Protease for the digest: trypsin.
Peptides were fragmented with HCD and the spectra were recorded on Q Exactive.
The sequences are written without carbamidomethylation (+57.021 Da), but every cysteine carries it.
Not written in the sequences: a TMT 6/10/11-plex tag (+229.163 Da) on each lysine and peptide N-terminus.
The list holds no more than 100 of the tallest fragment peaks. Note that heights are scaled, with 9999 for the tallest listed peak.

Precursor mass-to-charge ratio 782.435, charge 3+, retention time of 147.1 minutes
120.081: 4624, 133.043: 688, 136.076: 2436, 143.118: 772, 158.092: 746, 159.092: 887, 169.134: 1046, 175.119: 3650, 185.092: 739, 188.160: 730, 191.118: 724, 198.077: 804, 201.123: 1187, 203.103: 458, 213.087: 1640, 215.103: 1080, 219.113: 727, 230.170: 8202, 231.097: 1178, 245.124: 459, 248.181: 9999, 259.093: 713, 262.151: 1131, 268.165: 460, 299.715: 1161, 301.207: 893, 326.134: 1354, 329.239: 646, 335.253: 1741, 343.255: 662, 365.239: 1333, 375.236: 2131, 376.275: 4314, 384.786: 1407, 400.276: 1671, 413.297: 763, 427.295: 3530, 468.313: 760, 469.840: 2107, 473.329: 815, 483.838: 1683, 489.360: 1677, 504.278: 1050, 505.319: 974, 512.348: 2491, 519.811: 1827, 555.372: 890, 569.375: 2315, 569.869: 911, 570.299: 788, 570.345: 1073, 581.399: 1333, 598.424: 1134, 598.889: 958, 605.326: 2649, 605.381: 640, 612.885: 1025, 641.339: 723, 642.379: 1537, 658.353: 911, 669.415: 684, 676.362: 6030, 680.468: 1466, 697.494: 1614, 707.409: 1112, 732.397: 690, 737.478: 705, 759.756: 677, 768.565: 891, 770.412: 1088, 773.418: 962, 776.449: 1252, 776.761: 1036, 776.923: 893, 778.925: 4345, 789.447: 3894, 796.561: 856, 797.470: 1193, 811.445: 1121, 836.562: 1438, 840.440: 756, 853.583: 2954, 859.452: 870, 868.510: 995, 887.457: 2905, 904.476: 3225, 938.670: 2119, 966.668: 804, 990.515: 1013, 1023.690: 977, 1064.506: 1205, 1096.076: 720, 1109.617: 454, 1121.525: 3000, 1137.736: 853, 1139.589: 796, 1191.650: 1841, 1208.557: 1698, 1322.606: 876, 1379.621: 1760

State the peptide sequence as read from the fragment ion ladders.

The precursor, m/z 782.435 with charge state 3+, has neutral mass 2344.283 Da.

Starting from water plus a proton (19.018), the y series reads from the C-terminus:
y1 175.119: +156.101 = R
y2 262.151: +87.032 = S
y3 375.236: +113.085 = L/I
y4 504.278: +129.042 = E
y5 605.326: +101.048 = T
y6 676.362: +71.036 = A
y7 789.447: +113.085 = L/I
y8 904.476: +115.029 = D
y9 1064.506: +160.030 = C(+57.02)
y10 1121.525: +57.019 = G
y11 1208.557: +87.032 = S
y12 1322.606: +114.049 = N
y13 1379.621: +57.015 = G
From the last y ion to the intact peptide (MH+): 965.67 = unidentified residues

From the N-terminus, the b series, with one proton (1.007) as its origin:
b ion 598.424: +597.417 = unidentified residues
b ion 697.494: +99.070 = V
b ion 796.561: +99.067 = V
b ion 853.583: +57.022 = G
b ion 966.668: +113.085 = L/I
b ion 1023.690: +57.022 = G
b ion 1137.736: +114.046 = N

Partial sequence: <gap 597.417>VVGLGNSGCDLATELSR. Leu and Ile weigh the same, so both are written L.

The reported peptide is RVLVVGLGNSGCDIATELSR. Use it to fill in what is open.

597.417 = [+229.1629]-RVL (calculated 597.417)
The whole peptide comes to 2344.274 Da, against 2344.283 measured.

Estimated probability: 99%
Fragment matches: {"133.043": "C(cam) immonium", "158.092": "y1-NH3", "175.119": "y1", "201.123": "int. LS", "203.103": "int. TE-CO", "213.087": "int. TE-H2O", "230.170": "whole tag", "231.097": "int. TE", "245.124": "y2-NH3", "262.151": "y2", "299.715": "b3(2+)", "375.236": "y3", "427.295": "b6(2+)", "468.313": "b2-NH3", "483.838": "b7(2+)", "504.278": "y4", "512.348": "b8(2+)", "569.375": "b9(2+)", "581.399": "b3-NH3", "598.424": "b3", "605.326": "y5", "612.885": "b10(2+)", "658.353": "y6-H2O", "676.362": "y6", "680.468": "b4-NH3", "697.494": "b4", "768.565": "a5", "770.412": "b13-NH3(2+)", "776.761": "precursor-NH3(3+)", "778.925": "b13(2+)", "789.447": "y7", "796.561": "b5", "836.562": "b6-NH3", "853.583": "b6", "904.476": "y8", "938.670": "a7", "966.668": "b7", "1023.690": "b8", "1064.506": "y9", "1121.525": "y10", "1137.736": "b9", "1208.557": "y11", "1322.606": "y12", "1379.621": "y13"}